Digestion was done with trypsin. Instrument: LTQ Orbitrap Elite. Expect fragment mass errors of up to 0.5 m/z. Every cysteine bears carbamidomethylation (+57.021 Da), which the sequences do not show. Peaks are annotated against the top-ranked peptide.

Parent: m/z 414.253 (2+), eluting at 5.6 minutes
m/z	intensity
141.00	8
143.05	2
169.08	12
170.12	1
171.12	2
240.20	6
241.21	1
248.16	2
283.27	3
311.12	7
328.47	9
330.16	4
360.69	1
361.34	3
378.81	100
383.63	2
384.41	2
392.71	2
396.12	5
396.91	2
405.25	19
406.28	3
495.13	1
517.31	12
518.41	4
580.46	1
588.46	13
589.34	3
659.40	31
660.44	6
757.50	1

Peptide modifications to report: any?
None to report.

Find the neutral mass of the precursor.
The m/z less the proton mass (1.00728), all multiplied by 2, is 826.491 Da.

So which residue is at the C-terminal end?
Lysine, written K.

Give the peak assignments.
a2 141.00; b2 169.08; b3 240.20; y2 248.16; a4 283.27; b4 311.12; y7++ 330.16; y3 361.34; y8++ 378.81; prec-H2O++ 405.25; y5 517.31; y5 13C 518.41; y6 588.46; y6 13C 589.34; y7 659.40; y7 13C 660.44

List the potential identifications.
* APAAGVITK (confidence 0.99)

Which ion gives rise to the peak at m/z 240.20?
m/z 240.20: b3, the first 3 residues (APA), charge 1+.